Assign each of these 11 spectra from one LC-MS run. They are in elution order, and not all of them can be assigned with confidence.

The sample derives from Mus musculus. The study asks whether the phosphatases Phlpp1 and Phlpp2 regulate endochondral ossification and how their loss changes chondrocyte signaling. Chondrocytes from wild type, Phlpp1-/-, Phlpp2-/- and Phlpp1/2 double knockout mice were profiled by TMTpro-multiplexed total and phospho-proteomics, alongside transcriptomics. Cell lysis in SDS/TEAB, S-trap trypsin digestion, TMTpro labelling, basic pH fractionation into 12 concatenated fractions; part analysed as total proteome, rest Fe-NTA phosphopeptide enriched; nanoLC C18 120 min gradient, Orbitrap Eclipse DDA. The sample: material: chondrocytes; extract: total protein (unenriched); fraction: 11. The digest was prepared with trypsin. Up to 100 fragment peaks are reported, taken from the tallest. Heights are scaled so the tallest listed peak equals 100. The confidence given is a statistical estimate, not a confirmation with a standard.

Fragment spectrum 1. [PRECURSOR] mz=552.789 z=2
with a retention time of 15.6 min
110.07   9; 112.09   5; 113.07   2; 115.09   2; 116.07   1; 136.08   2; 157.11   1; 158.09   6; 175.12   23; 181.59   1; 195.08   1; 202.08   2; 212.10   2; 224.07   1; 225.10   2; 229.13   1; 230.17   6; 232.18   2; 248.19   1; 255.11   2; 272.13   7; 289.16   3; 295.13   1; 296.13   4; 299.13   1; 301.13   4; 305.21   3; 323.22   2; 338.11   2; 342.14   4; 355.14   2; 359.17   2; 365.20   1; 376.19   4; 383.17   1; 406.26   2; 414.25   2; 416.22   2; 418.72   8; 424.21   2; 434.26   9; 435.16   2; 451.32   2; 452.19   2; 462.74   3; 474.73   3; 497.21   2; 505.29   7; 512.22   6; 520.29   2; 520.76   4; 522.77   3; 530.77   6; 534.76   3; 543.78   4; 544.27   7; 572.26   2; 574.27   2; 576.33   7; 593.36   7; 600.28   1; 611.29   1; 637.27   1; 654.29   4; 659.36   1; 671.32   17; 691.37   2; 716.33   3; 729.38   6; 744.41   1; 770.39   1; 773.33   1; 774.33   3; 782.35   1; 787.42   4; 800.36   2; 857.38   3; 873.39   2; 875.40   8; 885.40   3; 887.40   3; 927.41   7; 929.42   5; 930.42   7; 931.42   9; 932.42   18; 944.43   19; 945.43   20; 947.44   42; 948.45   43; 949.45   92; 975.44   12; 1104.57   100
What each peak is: 175.12 -> y1, 289.16 -> y2, 376.19 -> y3, 600.28 -> y5, 671.32 -> y6, 434.26 -> b1, 505.29 -> b2, 576.33 -> b3, 729.38 -> b4, 365.20 -> b4++, 157.11 -> y1-H2O, 158.09 -> y1-NH3, 272.13 -> y2-NH3, 359.17 -> y3-NH3, 512.22 -> y4-NH3, 654.29 -> y6-NH3, 406.26 -> a1, 543.78 -> precursor-H2O++, 544.27 -> precursor-NH3++, 1104.57 -> precursor, 110.07 -> immonium H, 112.09 -> immonium R-NH3, 305.21 -> cleaved tag
Sequence: [+304.2071]-EAAH[+15.9949]SNR
Estimated probability: 0.90
PTMs: a TMTpro tag on the N-terminus and oxidation on H4
Theoretical neutral mass: 1103.5644 Da
From protein: Delta-1-pyrroline-5-carboxylate synthase (Aldh18a1, Q9Z110)
Protein's organism: Mus musculus
Order taken from the database: none

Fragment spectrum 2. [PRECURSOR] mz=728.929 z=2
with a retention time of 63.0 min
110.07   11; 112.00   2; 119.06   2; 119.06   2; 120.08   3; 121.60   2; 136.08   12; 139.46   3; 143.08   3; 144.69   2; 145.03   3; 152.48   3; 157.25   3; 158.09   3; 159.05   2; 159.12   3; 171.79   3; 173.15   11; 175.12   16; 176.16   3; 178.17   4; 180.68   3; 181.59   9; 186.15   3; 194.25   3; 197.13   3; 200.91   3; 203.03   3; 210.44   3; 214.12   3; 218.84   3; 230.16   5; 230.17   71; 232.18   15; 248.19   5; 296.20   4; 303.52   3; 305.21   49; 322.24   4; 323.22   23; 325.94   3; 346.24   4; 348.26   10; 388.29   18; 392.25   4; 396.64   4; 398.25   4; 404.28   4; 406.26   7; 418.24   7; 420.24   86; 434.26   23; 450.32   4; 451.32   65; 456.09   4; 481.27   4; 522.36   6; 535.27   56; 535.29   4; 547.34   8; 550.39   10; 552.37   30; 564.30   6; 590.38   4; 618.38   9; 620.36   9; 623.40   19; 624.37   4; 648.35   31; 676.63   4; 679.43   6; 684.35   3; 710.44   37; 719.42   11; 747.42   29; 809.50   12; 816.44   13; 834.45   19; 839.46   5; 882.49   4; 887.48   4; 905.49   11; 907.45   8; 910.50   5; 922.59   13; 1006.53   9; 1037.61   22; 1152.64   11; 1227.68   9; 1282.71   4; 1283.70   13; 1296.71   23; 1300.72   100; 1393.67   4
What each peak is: 451.32 -> y1, 552.37 -> y2, 623.40 -> y3, 710.44 -> y4, 809.50 -> y5, 922.59 -> y6, 1037.61 -> y7, 420.24 -> b1, 535.27 -> b2, 648.35 -> b3, 747.42 -> b4, 834.45 -> b5, 905.49 -> b6, 1006.53 -> b7, 816.44 -> b5-H2O, 887.48 -> b6-H2O, 392.25 -> a1, 620.36 -> a3, 719.42 -> a4, 305.21 -> cleaved tag
Sequence: [+304.2071]-N[+0.9840]DLVSATK[+304.2071]
Estimated probability: 0.99
PTMs: a TMTpro tag on the N-terminus, deamidation on N1 and a TMTpro tag on K8
Theoretical neutral mass: 1455.8430 Da
From protein: Inter-alpha-trypsin inhibitor heavy chain H2 (Itih2, Q61703)
Protein's organism: Mus musculus
Order taken from the database: none

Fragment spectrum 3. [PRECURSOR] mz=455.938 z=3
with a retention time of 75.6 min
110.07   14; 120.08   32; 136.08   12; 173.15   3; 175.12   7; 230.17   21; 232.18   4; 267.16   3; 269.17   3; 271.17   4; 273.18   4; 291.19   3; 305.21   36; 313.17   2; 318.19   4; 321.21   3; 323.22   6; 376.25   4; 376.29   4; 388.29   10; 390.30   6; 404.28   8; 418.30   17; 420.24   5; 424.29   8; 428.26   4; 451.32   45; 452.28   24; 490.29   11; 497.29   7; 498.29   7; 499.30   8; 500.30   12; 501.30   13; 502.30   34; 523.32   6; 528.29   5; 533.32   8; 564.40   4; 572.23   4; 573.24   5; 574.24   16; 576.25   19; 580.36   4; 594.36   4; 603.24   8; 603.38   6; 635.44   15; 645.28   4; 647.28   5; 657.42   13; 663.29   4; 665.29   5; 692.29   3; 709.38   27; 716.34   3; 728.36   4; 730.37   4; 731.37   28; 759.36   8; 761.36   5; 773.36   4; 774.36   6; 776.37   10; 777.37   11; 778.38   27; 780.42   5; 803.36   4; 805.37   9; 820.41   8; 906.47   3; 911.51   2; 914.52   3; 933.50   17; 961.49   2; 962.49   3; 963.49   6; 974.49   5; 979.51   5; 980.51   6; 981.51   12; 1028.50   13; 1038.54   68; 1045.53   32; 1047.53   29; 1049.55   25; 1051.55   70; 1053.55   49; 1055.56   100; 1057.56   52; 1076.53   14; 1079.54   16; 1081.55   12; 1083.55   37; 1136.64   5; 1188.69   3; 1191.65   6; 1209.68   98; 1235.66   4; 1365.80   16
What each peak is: 451.32 -> y1, 564.40 -> y2, 635.44 -> y3, 914.52 -> y6, 452.28 -> b1, 523.32 -> b2, 594.36 -> b3, 731.37 -> b4, 424.29 -> a1, 1365.80 -> precursor, 120.08 -> immonium F, 305.21 -> cleaved tag
Sequence: [+304.2071]-FAADAIK[+304.2071] with a sodium ion in place of a proton (+21.982 Da) (unlocalised)
Estimated probability: 0.40

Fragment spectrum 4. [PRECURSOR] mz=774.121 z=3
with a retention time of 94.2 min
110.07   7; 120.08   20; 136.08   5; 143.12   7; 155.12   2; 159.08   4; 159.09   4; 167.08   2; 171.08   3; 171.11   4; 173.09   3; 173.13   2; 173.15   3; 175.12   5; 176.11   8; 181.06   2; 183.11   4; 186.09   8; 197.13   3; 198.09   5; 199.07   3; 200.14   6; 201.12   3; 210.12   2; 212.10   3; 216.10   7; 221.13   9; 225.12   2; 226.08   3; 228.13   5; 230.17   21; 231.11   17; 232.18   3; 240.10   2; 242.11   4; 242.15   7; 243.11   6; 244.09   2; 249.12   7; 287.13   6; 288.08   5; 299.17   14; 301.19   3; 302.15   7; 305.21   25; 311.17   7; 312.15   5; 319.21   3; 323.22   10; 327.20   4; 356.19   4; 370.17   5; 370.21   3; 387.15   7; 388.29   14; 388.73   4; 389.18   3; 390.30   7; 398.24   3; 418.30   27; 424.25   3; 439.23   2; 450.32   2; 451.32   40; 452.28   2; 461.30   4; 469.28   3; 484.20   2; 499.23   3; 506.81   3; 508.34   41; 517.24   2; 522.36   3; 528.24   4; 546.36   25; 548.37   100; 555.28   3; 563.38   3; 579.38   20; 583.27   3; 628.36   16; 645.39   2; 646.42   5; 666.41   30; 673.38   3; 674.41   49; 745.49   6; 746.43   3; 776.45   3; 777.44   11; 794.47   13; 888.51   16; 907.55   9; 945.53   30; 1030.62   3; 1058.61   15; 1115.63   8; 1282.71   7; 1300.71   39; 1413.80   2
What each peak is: 451.32 -> y1, 508.34 -> y2, 579.38 -> y3, 666.41 -> y4, 794.47 -> y5, 907.55 -> y6, 418.30 -> b1, 546.36 -> b2, 674.41 -> b3, 888.51 -> b5, 945.53 -> b6, 1058.61 -> b7, 1115.63 -> b8, 1300.71 -> b10, 1413.80 -> b11, 776.45 -> y5-H2O, 777.44 -> y5-NH3, 388.73 -> y5-H2O++, 1282.71 -> b10-H2O, 390.30 -> a1, 646.42 -> a3, 1030.62 -> a7, 143.12 -> int GL-CO, 159.08 -> int SA, 171.11 -> int GL, 186.09 -> int GQ, 198.09 -> int QS-H2O, 200.14 -> int QV-CO, 216.10 -> int QS, 228.13 -> int QV, 242.15 -> int IQ, 243.11 -> int GQG, 287.13 -> int QSA, 299.17 -> int LGQ, 356.19 -> int QQV, 305.21 -> cleaved tag
Sequence: [+304.2071]-LQQVN[+0.9840]GLGQGLIQSAGK[+304.2071]
Estimated probability: 0.98
PTMs: a TMTpro tag on the N-terminus, deamidation on N5 and a TMTpro tag on K17
Theoretical neutral mass: 2319.3407 Da
From protein: Microtubule-actin cross-linking factor 1, isoforms 6/7 (Macf1, Q69ZZ9)
Protein's organism: Mus musculus
Order taken from the database: V4-N5, Q9-G10

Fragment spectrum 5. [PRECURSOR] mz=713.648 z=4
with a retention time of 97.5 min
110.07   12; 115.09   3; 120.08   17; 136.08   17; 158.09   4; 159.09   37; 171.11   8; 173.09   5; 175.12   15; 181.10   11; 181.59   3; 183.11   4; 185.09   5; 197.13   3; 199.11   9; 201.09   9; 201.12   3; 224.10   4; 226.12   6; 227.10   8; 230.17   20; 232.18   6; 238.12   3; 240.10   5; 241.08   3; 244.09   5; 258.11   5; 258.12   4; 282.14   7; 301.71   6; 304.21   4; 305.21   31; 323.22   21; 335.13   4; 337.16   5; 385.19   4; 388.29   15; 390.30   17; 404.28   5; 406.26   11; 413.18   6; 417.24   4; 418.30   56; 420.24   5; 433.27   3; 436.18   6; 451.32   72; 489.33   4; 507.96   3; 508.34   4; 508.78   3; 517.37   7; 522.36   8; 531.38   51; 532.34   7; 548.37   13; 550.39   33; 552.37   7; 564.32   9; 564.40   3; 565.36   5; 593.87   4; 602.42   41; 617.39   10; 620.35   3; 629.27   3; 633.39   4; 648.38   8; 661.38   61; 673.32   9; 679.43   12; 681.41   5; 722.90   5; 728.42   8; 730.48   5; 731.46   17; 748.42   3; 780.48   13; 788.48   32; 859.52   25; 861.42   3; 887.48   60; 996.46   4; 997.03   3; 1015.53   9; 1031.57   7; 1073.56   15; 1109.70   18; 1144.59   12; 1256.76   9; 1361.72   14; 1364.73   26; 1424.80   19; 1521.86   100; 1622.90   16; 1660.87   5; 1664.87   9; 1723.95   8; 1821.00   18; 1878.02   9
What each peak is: 175.12 -> y1, 417.24 -> y3, 564.32 -> y4, 1109.70 -> y6, 648.38 -> y8++, 1424.80 -> y9, 1521.86 -> y10, 507.96 -> y10+++, 1622.90 -> y11, 1723.95 -> y12, 1821.00 -> y13, 1878.02 -> y14, 997.03 -> y15++, 418.30 -> b1, 531.38 -> b2, 602.42 -> b3, 731.46 -> b4, 788.48 -> b5, 859.52 -> b6, 1031.57 -> b8, 158.09 -> y1-NH3, 390.30 -> a1, 240.10 -> int AEG-H2O, 244.09 -> int GAN[+0.9840], 258.11 -> int AEG, 748.42 -> int EADK[+304.2071], 120.08 -> immonium F, 305.21 -> cleaved tag
Sequence: [+304.2071]-IIAEGAN[+0.9840]GPTTPEADK[+304.2071]IFLER
Estimated probability: 0.98
PTMs: a TMTpro tag on the N-terminus, deamidation on N7 and a TMTpro tag on K16
Theoretical neutral mass: 2850.5624 Da
From protein: Glutamate dehydrogenase 1, mitochondrial (Glud1, P26443)
Protein's organism: Mus musculus
Order taken from the database: A14-D15, K16-I17, L19-E20

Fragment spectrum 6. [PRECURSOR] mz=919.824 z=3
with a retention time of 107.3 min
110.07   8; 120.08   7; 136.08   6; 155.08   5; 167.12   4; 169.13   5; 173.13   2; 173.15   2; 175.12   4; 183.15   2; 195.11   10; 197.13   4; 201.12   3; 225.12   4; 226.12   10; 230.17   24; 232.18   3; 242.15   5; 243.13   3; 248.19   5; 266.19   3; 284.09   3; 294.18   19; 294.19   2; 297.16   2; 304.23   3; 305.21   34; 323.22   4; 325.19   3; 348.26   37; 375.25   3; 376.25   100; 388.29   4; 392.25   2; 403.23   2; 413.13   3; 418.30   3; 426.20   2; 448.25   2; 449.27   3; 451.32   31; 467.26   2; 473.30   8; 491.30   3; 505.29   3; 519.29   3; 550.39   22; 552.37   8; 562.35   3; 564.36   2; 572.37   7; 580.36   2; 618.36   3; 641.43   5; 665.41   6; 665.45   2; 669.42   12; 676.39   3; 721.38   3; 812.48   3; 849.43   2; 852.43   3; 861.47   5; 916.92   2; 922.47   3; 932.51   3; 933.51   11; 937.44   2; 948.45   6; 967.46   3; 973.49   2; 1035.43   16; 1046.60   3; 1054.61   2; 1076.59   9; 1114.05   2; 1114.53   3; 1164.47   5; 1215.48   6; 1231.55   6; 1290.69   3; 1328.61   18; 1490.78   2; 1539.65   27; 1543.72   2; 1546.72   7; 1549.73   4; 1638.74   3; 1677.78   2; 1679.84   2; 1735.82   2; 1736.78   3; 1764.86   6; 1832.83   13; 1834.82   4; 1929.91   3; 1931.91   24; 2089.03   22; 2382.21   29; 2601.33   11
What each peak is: 451.32 -> y1, 550.39 -> y2, 665.41 -> y3, 812.48 -> y4, 1054.61 -> y6, 1290.69 -> y8, 1764.86 -> y14, 2089.03 -> y18, 2382.21 -> y21, 376.25 -> b1, 473.30 -> b2, 669.42 -> b4, 519.29 -> y6-NH3++, 348.26 -> a1, 641.43 -> a4, 226.12 -> int PGA, 294.18 -> int PPV, 325.19 -> int VPGA, 448.25 -> int PPVPG, 120.08 -> immonium F, 305.21 -> cleaved tag
Sequence: [+304.2071]-APPVPGAVSGGSGEVDELFDVK[+304.2071] with a sodium ion in place of a proton (+21.982 Da); the site is not settled
Estimated probability: 0.40

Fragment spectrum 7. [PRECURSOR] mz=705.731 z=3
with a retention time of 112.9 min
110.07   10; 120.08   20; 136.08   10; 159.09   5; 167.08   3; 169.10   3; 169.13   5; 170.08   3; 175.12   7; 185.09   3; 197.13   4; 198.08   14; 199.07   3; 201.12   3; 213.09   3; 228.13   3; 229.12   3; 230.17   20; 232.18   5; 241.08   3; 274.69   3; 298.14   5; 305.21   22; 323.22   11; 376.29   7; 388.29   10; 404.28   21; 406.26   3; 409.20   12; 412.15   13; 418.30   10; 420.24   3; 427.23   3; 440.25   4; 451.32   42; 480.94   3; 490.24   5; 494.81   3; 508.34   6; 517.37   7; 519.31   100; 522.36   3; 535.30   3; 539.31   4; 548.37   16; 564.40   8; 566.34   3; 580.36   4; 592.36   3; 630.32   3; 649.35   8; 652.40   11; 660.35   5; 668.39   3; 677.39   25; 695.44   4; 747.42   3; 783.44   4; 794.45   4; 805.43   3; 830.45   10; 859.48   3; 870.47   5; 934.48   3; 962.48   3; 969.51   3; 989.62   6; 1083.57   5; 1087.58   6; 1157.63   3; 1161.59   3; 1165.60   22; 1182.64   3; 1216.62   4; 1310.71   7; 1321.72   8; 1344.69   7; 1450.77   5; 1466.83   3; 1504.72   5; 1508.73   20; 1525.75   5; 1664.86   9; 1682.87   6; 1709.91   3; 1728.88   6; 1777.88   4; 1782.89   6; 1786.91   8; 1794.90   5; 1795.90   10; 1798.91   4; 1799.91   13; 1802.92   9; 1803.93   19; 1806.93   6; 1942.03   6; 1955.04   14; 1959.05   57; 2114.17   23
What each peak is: 451.32 -> y1, 566.34 -> y2, 794.45 -> y4, 1157.63 -> y7, 1466.83 -> y10, 1709.91 -> y12, 406.26 -> b1, 535.30 -> b2, 649.35 -> b3, 859.48 -> b5, 1321.72 -> b9, 1450.77 -> b10, 1664.86 -> b12, 305.21 -> cleaved tag
Sequence: [+304.2071]-TENPLVLIDEVDK[+304.2071], carrying a sodium ion in place of a proton (+21.982 Da) at an undetermined site
Estimated probability: 0.40

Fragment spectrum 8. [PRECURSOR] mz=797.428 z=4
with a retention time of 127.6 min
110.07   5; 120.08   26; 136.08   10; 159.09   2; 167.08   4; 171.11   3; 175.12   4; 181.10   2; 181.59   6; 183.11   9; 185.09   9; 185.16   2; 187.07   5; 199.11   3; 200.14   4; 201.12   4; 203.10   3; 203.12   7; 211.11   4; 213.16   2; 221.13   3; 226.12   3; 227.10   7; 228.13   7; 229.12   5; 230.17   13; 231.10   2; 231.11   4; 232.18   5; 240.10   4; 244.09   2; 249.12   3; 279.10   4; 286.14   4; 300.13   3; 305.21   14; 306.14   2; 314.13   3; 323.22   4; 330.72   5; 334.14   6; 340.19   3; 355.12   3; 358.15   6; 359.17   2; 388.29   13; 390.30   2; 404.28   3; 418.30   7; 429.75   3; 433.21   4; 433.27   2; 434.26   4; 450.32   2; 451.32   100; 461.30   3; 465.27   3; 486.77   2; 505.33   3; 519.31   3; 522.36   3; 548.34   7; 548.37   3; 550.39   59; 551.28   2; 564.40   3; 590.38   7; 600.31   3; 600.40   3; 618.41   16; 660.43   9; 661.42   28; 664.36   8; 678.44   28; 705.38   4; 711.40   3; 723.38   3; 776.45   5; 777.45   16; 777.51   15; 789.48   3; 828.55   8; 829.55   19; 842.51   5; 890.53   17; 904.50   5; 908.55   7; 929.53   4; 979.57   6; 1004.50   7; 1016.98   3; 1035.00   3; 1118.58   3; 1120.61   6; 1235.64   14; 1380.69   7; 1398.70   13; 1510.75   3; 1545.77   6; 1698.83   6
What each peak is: 451.32 -> y1, 550.39 -> y2, 678.44 -> y3, 777.51 -> y4, 908.55 -> y5, 203.10 -> b2, 1120.61 -> b7, 1235.64 -> b8, 1398.70 -> b9, 1545.77 -> b10, 661.42 -> y3-NH3, 185.09 -> b2-H2O, 314.13 -> b3-H2O, 1380.69 -> b9-H2O, 185.16 -> int VL-CO, 187.07 -> int GE, 200.14 -> int VQ-CO, 201.12 -> int DL-CO, 203.12 -> int MV-CO, 213.16 -> int VL, 221.13 -> int TF-CO, 228.13 -> int VQ, 229.12 -> int DL, 231.10 -> int TE, 231.11 -> int MV, 244.09 -> int QD, 249.12 -> int TF, 279.10 -> int DY, 286.14 -> int GEV, 306.14 -> int TFG, 334.14 -> int FGE, 359.17 -> int MVQ, 433.21 -> int FGEV, 548.34 -> int K[+304.2071]D, 711.40 -> int K[+304.2071]DY, 776.45 -> int DLK[+304.2071]D, 789.48 -> int QDLK[+304.2071], 120.08 -> immonium F, 136.08 -> immonium Y, 305.21 -> cleaved tag
Sequence: TTEQDLK[+304.2071]DYFSTFGEVLMVQVK[+304.2071]
Estimated probability: 0.90
PTMs: a TMTpro tag on K7 and a TMTpro tag on K22
Theoretical neutral mass: 3185.6815 Da
From protein: TAR DNA-binding protein 43 (Tardbp, Q921F2)
Protein's organism: Mus musculus
Order taken from the database: E3-K7, S11-L17

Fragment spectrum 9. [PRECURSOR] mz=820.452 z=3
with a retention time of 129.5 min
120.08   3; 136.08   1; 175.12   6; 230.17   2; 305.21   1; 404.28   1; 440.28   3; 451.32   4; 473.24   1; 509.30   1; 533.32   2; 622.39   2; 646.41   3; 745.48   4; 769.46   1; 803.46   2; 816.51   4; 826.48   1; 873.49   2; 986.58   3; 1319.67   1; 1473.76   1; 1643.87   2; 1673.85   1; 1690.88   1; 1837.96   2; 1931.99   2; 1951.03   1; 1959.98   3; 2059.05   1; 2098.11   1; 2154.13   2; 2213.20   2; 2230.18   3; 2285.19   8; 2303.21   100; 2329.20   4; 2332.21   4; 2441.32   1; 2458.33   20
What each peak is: 175.12 -> y1, 873.49 -> y8, 986.58 -> y9, 1690.88 -> y16, 1837.96 -> y17, 1951.03 -> y18, 2098.11 -> y19, 509.30 -> b2, 622.39 -> b3, 769.46 -> b4, 826.48 -> b5, 1473.76 -> b11, 1643.87 -> b13, 1959.98 -> b16, 2059.05 -> b17, 1319.67 -> y12-NH3, 1673.85 -> y16-NH3, 2154.13 -> b18-H2O, 1931.99 -> a16, 120.08 -> immonium F, 305.21 -> cleaved tag
Sequence: [+304.2071]-GFLFGPSLAQELGVGC[+57.0215]VLIR plus a sodium ion in place of a proton (+21.982 Da), site not determined
Estimated probability: 0.90
From protein: Adenine phosphoribosyltransferase (Aprt, P08030)
Protein's organism: Mus musculus

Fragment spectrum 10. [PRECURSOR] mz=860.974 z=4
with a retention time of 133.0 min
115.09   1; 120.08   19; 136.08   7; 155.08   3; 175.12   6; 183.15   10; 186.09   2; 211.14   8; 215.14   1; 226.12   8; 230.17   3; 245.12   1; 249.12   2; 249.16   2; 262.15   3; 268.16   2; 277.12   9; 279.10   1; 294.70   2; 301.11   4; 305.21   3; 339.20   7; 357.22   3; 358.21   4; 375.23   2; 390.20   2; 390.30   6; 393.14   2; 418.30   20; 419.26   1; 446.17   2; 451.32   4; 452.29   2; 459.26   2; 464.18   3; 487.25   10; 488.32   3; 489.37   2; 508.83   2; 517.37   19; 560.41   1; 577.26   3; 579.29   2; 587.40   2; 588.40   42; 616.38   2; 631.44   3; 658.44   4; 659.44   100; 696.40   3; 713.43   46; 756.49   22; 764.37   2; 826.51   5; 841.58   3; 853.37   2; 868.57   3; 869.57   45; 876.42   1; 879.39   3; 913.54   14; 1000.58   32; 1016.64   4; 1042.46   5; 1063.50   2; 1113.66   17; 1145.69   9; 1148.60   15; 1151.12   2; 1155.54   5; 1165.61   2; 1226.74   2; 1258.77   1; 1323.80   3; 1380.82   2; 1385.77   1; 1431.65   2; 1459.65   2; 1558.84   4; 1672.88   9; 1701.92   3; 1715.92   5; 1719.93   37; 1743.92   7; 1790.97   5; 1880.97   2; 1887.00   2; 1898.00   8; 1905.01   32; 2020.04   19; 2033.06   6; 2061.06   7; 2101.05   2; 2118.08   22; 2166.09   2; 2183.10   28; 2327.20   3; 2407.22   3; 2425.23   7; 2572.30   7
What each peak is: 175.12 -> y1, 262.15 -> y2, 375.23 -> y3, 488.32 -> y4, 616.38 -> y5, 713.43 -> y6, 357.22 -> y6++, 826.51 -> y7, 913.54 -> y8, 1000.58 -> y9, 1113.66 -> y10, 1226.74 -> y11, 1323.80 -> y12, 1380.82 -> y13, 2020.04 -> y19, 2183.10 -> y20, 1148.60 -> y21++, 2425.23 -> y22, 2572.30 -> y23, 418.30 -> b1, 517.37 -> b2, 588.40 -> b3, 659.44 -> b4, 756.49 -> b5, 869.57 -> b6, 1016.64 -> b7, 1145.69 -> b8, 1258.77 -> b9, 1558.84 -> b11, 1672.88 -> b12, 1743.92 -> b13, 1898.00 -> b15, 2061.06 -> b16, 2118.08 -> b17, 245.12 -> y2-NH3, 358.21 -> y3-NH3, 696.40 -> y6-NH3, 2166.09 -> y20-NH3, 2407.22 -> y22-H2O, 1880.97 -> b15-NH3, 2101.05 -> b17-NH3, 390.30 -> a1, 489.37 -> a2, 560.41 -> a3, 631.44 -> a4, 841.58 -> a6, 1715.92 -> a13, 2033.06 -> a16, 155.08 -> int PG, 183.15 -> int PL-CO, 186.09 -> int NA, 211.14 -> int PL, 226.12 -> int PQ, 249.12 -> int FE-CO, 268.16 -> int GPI, 277.12 -> int FE, 339.20 -> int LPQ, 390.20 -> int LFE, 452.29 -> int LPQL, 487.25 -> int PLFE, 120.08 -> immonium F, 136.08 -> immonium Y, 305.21 -> cleaved tag
Sequence: [+304.2071]-LVAAPLFELYDNAPGYGPIISSLPQLLSR + a sodium ion in place of a proton (+21.982 Da) (site open)
Estimated probability: 0.90
From protein: Cleavage and polyadenylation specificity factor subunit 5 (Nudt21, Q9CQF3)
Protein's organism: Mus musculus

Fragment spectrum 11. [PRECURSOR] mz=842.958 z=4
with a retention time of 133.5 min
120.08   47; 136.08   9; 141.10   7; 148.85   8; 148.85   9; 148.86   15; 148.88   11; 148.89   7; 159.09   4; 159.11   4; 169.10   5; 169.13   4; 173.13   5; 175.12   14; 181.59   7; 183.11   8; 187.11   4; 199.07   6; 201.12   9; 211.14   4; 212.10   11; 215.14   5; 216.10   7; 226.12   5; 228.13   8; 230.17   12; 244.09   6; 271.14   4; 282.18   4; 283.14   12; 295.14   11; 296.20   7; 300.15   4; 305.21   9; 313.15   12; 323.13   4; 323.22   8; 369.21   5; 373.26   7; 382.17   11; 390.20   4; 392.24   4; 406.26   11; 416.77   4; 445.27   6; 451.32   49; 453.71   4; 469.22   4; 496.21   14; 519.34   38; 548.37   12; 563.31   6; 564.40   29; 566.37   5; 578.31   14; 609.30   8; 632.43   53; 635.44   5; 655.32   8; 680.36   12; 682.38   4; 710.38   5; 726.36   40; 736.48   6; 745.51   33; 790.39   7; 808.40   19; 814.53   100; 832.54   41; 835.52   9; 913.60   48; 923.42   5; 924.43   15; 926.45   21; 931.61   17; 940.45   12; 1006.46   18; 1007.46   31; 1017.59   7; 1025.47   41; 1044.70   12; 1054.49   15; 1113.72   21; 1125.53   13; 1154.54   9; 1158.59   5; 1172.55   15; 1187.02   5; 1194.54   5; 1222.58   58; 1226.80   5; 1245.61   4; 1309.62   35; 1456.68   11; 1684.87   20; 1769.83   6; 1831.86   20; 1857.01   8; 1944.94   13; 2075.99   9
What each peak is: 175.12 -> y1, 469.22 -> y3, 655.32 -> y5, 726.36 -> y6, 940.45 -> y8, 1054.49 -> y9, 1125.53 -> y10, 1222.58 -> y11, 1309.62 -> y12, 1456.68 -> y13, 1006.46 -> y18++, 406.26 -> b1, 519.34 -> b2, 632.43 -> b3, 745.51 -> b4, 832.54 -> b5, 931.61 -> b6, 1044.70 -> b7, 923.42 -> y8-NH3, 1158.59 -> y11-CH4SO, 1154.54 -> y21-NH3++, 814.53 -> b5-H2O, 913.60 -> b6-H2O, 1113.72 -> b8-H2O, 1226.80 -> b9-H2O, 141.10 -> int PA-CO, 159.11 -> int SV-CO, 169.10 -> int PA, 173.13 -> int LS-CO, 183.11 -> int LS-H2O, 187.11 -> int SV, 201.12 -> int LS, 212.10 -> int PN, 216.10 -> int NT, 228.13 -> int LN, 244.09 -> int NE, 283.14 -> int PAN, 295.14 -> int PNT-H2O, 313.15 -> int PNT, 120.08 -> immonium F, 305.21 -> cleaved tag
Sequence: [+304.2071]-TILLSVISLLNEPNTFSPANVDASVM[+15.9949]FR
Estimated probability: 0.90
PTMs: a TMTpro tag on the N-terminus and oxidation on M26
Theoretical neutral mass: 3367.8022 Da
Order taken from the database: S8-L10, N11-T15, V21-D22, S24-V25, M26-F27